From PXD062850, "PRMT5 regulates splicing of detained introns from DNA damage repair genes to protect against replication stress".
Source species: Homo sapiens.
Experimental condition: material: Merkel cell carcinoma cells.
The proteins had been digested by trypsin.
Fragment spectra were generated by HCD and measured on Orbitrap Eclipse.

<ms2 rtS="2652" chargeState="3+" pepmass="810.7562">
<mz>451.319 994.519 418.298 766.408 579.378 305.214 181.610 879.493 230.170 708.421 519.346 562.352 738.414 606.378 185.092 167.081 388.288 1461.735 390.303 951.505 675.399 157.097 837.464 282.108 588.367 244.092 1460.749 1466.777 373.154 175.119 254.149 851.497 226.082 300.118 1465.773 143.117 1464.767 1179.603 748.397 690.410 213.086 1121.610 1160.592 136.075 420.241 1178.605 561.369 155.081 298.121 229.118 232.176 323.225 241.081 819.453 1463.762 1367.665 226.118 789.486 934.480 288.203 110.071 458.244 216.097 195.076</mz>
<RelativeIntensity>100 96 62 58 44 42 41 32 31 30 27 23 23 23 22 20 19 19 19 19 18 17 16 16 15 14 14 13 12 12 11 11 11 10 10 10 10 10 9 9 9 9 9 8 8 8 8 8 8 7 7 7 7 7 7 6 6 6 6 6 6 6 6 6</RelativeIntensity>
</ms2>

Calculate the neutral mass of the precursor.
Evaluating 3 × (m/z − 1.00728) gives 2429.247 Da.

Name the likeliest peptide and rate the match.
1) (tmtpro)-LTSC(cam)IDPSMGLNEEQK(tmtpro), probability 0.99

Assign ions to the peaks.
int(PS-CO) 157.097
int(PS-H2O) 167.081
int(PS) 185.092
int(DP) 213.086
int(NE-CO) 216.097
int(NE-H2O) 226.082
int(ID) 229.118
int(NE) 244.092
int(DPS-H2O) 282.108
int(DPS) 300.118
tag ion 305.214
int(PSMG) 373.154
a(1) 390.303
b(1) 418.298
y(1) 451.319
b(2) 519.346
y(2)-H2O 561.369
y(2)-NH3 562.352
y(2) 579.378
b(3)-H2O 588.367
b(3) 606.378
y(3)-H2O 690.410
y(3) 708.421
a(4) 738.414
b(4)-H2O 748.397
b(4) 766.408
y(4)-H2O 819.453
y(4) 837.464
a(5) 851.497
b(5) 879.493
y(5)-NH3 934.480
y(5) 951.505
b(6) 994.519
y(7) 1121.610
b(8)-H2O 1160.592
b(8) 1178.605
b(8) isotope 1179.603
b(11)-H2O 1461.735

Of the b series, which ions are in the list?
b1, b2, b3, b4, b5, b6 and b8.

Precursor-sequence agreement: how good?
Against the calculated m/z of 810.7549, the error is +1.7 ppm.

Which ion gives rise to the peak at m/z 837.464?
Assignment for m/z 837.464: y(4), i.e. the last 4 residues (EEQK), charge 1+.